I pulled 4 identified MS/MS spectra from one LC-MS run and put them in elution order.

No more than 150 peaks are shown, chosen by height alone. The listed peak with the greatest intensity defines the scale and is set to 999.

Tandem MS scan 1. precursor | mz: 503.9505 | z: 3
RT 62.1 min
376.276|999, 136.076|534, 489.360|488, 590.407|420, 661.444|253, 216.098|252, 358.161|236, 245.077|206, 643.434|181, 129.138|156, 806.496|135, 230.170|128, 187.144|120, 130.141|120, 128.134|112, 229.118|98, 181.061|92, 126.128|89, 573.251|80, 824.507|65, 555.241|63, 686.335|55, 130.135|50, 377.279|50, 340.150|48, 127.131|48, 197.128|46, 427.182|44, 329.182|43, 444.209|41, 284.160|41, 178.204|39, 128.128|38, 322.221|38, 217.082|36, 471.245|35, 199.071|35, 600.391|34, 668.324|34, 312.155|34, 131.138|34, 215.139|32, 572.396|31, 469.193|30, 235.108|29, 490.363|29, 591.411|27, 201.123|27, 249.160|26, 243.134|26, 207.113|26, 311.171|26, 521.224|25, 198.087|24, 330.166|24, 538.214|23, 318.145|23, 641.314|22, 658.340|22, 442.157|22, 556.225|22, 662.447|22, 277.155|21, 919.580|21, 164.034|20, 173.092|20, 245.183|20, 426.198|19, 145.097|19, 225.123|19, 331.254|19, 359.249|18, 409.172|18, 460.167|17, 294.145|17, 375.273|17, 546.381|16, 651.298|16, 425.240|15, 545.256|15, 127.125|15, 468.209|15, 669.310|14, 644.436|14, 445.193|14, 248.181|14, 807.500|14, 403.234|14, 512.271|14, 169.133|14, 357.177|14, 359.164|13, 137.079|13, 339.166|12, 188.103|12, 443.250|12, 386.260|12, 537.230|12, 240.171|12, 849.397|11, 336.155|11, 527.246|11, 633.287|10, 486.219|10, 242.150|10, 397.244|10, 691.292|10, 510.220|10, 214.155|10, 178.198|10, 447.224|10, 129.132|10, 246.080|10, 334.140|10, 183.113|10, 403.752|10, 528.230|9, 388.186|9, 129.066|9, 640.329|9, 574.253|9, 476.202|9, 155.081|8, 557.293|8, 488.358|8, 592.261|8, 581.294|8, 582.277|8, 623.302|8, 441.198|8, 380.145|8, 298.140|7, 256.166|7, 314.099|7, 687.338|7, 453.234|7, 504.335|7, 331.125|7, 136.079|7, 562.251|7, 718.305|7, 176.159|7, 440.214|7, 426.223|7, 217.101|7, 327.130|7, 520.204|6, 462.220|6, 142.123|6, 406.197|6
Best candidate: SQIDELYATIK[TMT6plex], 99%
Modified residues: a TMT 6/10/11-plex tag on K11; Explained intensity: 87%; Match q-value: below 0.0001; Organism: Mus musculus
Annotation: 126.128 reporter ion | 127.125 reporter ion | 127.131 reporter ion | 128.128 reporter ion | 128.134 reporter ion | 129.132 reporter ion | 129.138 reporter ion | 130.135 reporter ion | 130.141 reporter ion | 131.138 reporter ion | 136.076 imm Y | 137.079 imm Y isotope | 145.097 int(AT-CO) | 155.081 int(AT-H2O) | 173.092 int(AT) | 187.144 int(TI-CO) | 188.103 a2+ | 197.128 int(TI-H2O) | 198.087 b2-H2O+ | 199.071 b2-NH3+ | 201.123 int(ID-CO) | 207.113 int(YA-CO) | 214.155 int(QI-CO) | 215.139 int(TI) | 216.098 b2+ | 217.082 int(DE-CO) | 217.101 b2+ isotope | 225.123 int(EL-H2O) | 229.118 int(ID) | 230.170 whole tag | 235.108 int(YA) | 242.150 int(QI) | 243.134 int(EL) | 245.077 int(DE) | 245.183 y2++ | 246.080 int(DE) isotope | 249.160 int(LY-CO) | 277.155 int(LY) | 311.171 b3-H2O+ | 312.155 b3-NH3+ | 318.145 int(YAT-H2O) | 322.221 y4-H2O++ | 329.182 b3+ | 336.155 int(YAT) | 340.150 int(IDE-H2O) | 357.177 int(QID) | 358.161 int(IDE) | 359.164 int(IDE) isotope | 359.249 y1-NH3+ | 376.276 y1+ | 377.279 y1+ isotope | 388.186 int(ELY-H2O) | 403.752 y5-H2O++ | 406.197 int(ELY) | 426.198 b4-H2O+ | 427.182 b4-NH3+ | 444.209 b4+ | 471.245 int(IDEL) | 486.219 int(QIDE) | 489.360 y2+ | 490.363 y2+ isotope | 521.224 int(DELY) | 545.256 a5+ | 555.241 b5-H2O+ | 556.225 b5-NH3+ | 572.396 y3-H2O+ | 573.251 b5+ | 574.253 b5+ isotope | 590.407 y3+ | 591.411 y3+ isotope | 643.434 y4-H2O+ | 644.436 y4-H2O+ isotope | 658.340 a6+ | 661.444 y4+ | 662.447 y4+ isotope | 668.324 b6-H2O+ | 669.310 b6-NH3+ | 686.335 b6+ | 687.338 b6+ isotope | 806.496 y5-H2O+ | 807.500 y5-H2O+ isotope | 824.507 y5+ | 849.397 b7+ | 919.580 y6-H2O+

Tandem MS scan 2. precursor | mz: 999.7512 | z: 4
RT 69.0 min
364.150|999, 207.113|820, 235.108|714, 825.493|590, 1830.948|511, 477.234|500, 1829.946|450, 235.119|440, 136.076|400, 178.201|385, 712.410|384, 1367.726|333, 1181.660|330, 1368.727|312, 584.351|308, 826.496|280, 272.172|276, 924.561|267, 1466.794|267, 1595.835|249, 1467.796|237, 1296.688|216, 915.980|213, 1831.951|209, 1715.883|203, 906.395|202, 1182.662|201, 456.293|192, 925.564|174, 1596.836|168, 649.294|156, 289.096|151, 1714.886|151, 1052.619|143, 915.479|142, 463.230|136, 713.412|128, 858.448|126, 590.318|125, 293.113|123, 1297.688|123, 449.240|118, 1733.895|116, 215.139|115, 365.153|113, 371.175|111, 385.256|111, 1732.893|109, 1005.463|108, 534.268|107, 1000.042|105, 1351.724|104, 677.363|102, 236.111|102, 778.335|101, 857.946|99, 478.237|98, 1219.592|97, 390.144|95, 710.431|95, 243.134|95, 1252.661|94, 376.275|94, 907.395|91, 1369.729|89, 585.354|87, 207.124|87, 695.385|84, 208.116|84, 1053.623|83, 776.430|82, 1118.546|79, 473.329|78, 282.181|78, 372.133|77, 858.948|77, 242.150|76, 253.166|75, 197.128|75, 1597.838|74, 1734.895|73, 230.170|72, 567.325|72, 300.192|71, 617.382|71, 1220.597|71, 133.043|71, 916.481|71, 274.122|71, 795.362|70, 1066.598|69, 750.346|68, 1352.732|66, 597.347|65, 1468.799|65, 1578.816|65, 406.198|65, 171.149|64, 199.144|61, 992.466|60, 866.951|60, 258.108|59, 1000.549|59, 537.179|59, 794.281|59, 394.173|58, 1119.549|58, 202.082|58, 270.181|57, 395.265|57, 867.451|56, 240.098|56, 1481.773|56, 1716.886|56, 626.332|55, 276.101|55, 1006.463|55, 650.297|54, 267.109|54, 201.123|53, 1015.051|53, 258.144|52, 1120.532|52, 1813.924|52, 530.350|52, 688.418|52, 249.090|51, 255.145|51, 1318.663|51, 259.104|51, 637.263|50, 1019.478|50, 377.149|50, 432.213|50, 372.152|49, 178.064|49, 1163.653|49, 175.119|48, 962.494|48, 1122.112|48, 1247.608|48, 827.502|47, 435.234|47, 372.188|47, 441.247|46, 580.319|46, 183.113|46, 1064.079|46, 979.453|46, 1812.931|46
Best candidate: AYEIIC[Carbamidomethyl]QTM[Oxidation]QENSGLVVTLPHEVADEQVLQQALRP, 99%
Modified residues: carbamidomethylation on C6 and oxidation on M9; Explained intensity: 81%; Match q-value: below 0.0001; Organism: Mus musculus
Annotation: 133.043 imm C(cam) | 136.076 imm Y | 171.149 int(VV-CO) | 183.113 int(VT-H2O) | 197.128 int(TL-H2O) | 199.144 int(VV) | 201.123 int(VT) | 202.082 int(NS) | 207.113 a2+ | 207.124 int(PH-CO) | 208.116 a2+ isotope | 215.139 int(TL) | 235.108 b2+ | 235.119 int(PH) | 236.111 b2+ isotope | 240.098 int(QE-H2O) | 242.150 int(LQ) | 243.134 int(EI) | 249.090 int(TM[Oxidation]) | 255.145 y2-NH3+ | 258.108 int(QE) | 258.144 int(SGL) | 259.104 int(NSG) | 267.109 int(HE) | 270.181 int(GLV) | 272.172 y2+ | 274.122 int(IC[Carbamidomethyl]) | 276.101 int(M[Oxidation]Q) | 282.181 int(VVT-H2O) | 289.096 int(C[Carbamidomethyl]Q) | 293.113 int(YE) | 300.192 int(VVT) | 364.150 b3+ | 365.153 b3+ isotope | 372.133 int(C[Carbamidomethyl]QT-H2O) | 372.152 int(QEN) | 372.188 int(NSGL) | 377.149 int(QTM[Oxidation]) | 385.256 y3+ | 390.144 int(C[Carbamidomethyl]QT) | 406.198 int(YEI) | 441.247 int(LQQA) | 449.240 a4+ | 456.293 y4+ | 463.230 int(PHEV) | 477.234 b4+ | 478.237 b4+ isotope | 534.268 int(PHEVA) | 537.179 int(C[Carbamidomethyl]QTM[Oxidation]) | 567.325 y5-NH3+ | 584.351 y5+ | 585.354 y5+ isotope | 590.318 b5+ | 649.294 int(PHEVAD) | 650.297 int(PHEVAD) isotope | 695.385 y6-NH3+ | 712.410 y6+ | 713.412 y6+ isotope | 750.346 b6+ | 825.493 y7+ | 826.496 y7+ isotope | 827.502 y7+ 2nd isotope | 857.946 y15-H2O++ | 858.448 y15-H2O++ isotope | 858.948 y15-H2O++ 2nd isotope | 866.951 y15++ | 867.451 y15++ isotope | 915.479 y16++ | 915.980 y16++ isotope | 916.481 y16++ 2nd isotope | 924.561 y8+ | 925.564 y8+ isotope | 979.453 b8+ | 1052.619 y9+ | 1053.623 y9+ isotope | 1163.653 y10-H2O+ | 1181.660 y10+ | 1182.662 y10+ isotope | 1296.688 y11+ | 1297.688 y11+ isotope | 1367.726 y12+ | 1368.727 y12+ isotope | 1369.729 y12+ 2nd isotope | 1466.794 y13+ | 1467.796 y13+ isotope | 1468.799 y13+ 2nd isotope | 1578.816 y14-NH3+ | 1595.835 y14+ | 1596.836 y14+ isotope | 1597.838 y14+ 2nd isotope | 1714.886 y15-H2O+ | 1715.883 y15-NH3+ | 1716.886 y15-NH3+ isotope | 1732.893 y15+ | 1733.895 y15+ isotope | 1734.895 y15+ 2nd isotope | 1812.931 y16-NH3+ | 1813.924 y16-NH3+ isotope | 1829.946 y16+ | 1830.948 y16+ isotope | 1831.951 y16+ 2nd isotope

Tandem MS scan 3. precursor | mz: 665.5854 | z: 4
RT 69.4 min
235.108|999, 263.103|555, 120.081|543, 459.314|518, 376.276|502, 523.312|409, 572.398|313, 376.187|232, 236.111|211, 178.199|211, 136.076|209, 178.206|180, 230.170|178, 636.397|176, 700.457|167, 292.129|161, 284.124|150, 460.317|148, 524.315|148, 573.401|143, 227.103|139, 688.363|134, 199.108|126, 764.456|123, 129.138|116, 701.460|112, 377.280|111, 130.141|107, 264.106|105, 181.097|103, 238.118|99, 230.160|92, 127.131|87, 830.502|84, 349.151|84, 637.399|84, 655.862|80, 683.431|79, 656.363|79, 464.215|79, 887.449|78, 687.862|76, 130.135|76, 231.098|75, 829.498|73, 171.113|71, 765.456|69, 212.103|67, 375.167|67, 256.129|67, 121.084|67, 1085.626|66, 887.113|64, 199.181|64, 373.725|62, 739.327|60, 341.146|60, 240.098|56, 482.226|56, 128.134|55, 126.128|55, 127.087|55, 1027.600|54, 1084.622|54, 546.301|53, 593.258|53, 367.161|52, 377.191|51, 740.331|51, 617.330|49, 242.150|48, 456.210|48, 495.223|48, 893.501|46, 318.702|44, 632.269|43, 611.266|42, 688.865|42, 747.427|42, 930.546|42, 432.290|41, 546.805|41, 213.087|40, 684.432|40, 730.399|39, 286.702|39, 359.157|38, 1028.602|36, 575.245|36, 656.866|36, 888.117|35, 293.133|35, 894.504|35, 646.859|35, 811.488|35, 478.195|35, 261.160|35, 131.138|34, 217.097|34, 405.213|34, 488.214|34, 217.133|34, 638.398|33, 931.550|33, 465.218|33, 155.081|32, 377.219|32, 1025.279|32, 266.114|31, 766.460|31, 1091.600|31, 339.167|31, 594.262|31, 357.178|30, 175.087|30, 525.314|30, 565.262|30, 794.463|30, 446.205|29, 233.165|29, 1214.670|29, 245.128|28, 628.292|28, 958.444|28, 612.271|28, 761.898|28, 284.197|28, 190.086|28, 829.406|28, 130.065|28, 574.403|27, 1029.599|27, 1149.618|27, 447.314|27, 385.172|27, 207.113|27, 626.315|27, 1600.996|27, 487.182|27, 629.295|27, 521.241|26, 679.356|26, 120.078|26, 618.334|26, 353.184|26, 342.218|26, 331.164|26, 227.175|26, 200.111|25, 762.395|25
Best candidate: DFLLGAYQTEFPEGPTEQLM[Oxidation]K[TMT6plex], 99%
Modified residues: oxidation on M20 and a TMT 6/10/11-plex tag on K21; Explained intensity: 78%; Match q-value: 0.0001; Organism: Mus musculus
Annotation: 120.081 imm F | 121.084 imm F isotope | 126.128 reporter ion | 127.087 int(GP-CO) | 127.131 reporter ion | 128.134 reporter ion | 129.138 reporter ion | 130.135 reporter ion | 130.141 reporter ion | 131.138 reporter ion | 136.076 imm Y | 155.081 int(GP) | 171.113 int(LG) | 181.097 int(PT-H2O) | 199.108 int(PT) | 199.181 int(LL-CO) | 200.111 int(PT) isotope | 213.087 int(TE-H2O) | 217.133 int(FP-CO) | 227.103 int(PE) | 227.175 int(LL) | 230.170 whole tag | 231.098 int(TE) | 233.165 int(FL-CO) | 235.108 a2+ | 236.111 a2+ isotope | 238.118 int(GPT-H2O) | 242.150 int(QL) | 245.128 int(FP) | 256.129 int(GPT) | 261.160 int(FL) | 263.103 b2+ | 264.106 b2+ isotope | 266.114 int(PEG-H2O) | 284.124 int(PEG) | 284.197 int(LLG) | 286.702 y3-CH4SO++ | 292.129 int(YQ) | 293.133 int(YQ) isotope | 318.702 y3++ | 341.146 int(QTE-H2O) | 359.157 int(QTE) | 376.187 b3+ | 376.276 y1+ | 377.191 b3+ isotope | 377.280 y1+ isotope | 385.172 int(EGPT) | 405.213 int(LGAY) | 456.210 int(PTEQ) | 459.314 y2-CH4SO+ | 460.317 y2-CH4SO+ isotope | 464.215 int(AYQT) | 465.218 int(AYQT) isotope | 482.226 int(PEGPT) | 523.312 y2+ | 524.315 y2+ isotope | 525.314 y2+ 2nd isotope | 572.398 y3-CH4SO+ | 573.401 y3-CH4SO+ isotope | 574.403 y3-CH4SO+ 2nd isotope | 611.266 int(PEGPTE) | 612.271 int(PEGPTE) isotope | 617.330 b6+ | 618.334 b6+ isotope | 636.397 y3+ | 637.399 y3+ isotope | 638.398 y3+ 2nd isotope | 655.862 y10-CH4SO++ | 656.363 y10-CH4SO++ isotope | 656.866 y10-CH4SO++ 2nd isotope | 687.862 y10++ | 700.457 y4-CH4SO+ | 701.460 y4-CH4SO+ isotope | 747.427 y4-NH3+ | 764.456 y4+ | 765.456 y4+ isotope | 766.460 y4+ 2nd isotope | 829.498 y5-CH4SO+ | 887.113 precursor+++ | 887.449 precursor+++ isotope | 893.501 y5+ | 894.504 y5+ isotope | 930.546 y6-CH4SO+ | 931.550 y6-CH4SO+ isotope | 1027.600 y7-CH4SO+ | 1028.602 y7-CH4SO+ isotope | 1029.599 y7-CH4SO+ 2nd isotope | 1084.622 y8-CH4SO+ | 1085.626 y8-CH4SO+ isotope | 1091.600 y7+

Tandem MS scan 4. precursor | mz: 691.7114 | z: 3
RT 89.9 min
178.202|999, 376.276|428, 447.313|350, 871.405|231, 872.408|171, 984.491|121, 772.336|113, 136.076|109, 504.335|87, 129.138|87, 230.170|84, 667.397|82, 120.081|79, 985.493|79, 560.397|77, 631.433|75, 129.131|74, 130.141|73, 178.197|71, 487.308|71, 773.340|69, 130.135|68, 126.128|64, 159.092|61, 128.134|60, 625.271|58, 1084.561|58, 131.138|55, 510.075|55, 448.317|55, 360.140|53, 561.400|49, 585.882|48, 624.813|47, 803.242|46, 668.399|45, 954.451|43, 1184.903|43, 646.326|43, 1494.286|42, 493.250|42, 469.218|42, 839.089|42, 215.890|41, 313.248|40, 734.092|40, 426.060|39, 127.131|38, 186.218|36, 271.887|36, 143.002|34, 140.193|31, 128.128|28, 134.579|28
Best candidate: NSSHAGAFVIVTEEAIAK[TMT6plex], 90%
Modified residues: a TMT 6/10/11-plex tag on K18; Explained intensity: 52%; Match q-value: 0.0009; Organism: Mus musculus
Annotation: 120.081 imm F | 126.128 reporter ion | 127.131 reporter ion | 128.128 reporter ion | 128.134 reporter ion | 129.131 reporter ion | 129.138 reporter ion | 130.135 reporter ion | 130.141 reporter ion | 131.138 reporter ion | 230.170 whole tag | 360.140 int(TEE) | 376.276 y1+ | 447.313 y2+ | 448.317 y2+ isotope | 560.397 y3+ | 561.400 y3+ isotope | 625.271 b7+ | 631.433 y4+ | 772.336 b8+ | 773.340 b8+ isotope | 871.405 b9+ | 872.408 b9+ isotope | 984.491 b10+ | 985.493 b10+ isotope

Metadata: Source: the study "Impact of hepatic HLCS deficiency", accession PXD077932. Species of origin: Mus musculus. Study of how liver-specific loss of the biotin ligase Hlcs, which removes all biotin-dependent carboxylation, changes the liver proteome. Livers of 24 h fasted Hlcs floxed mice injected with eGFP (control) or iCre virus were pooled in one TMT 10-plex set and fractionated into 24 fractions. Enzyme: trypsin. Note that the data were acquired on Orbitrap Fusion Lumos with HCD fragmentation.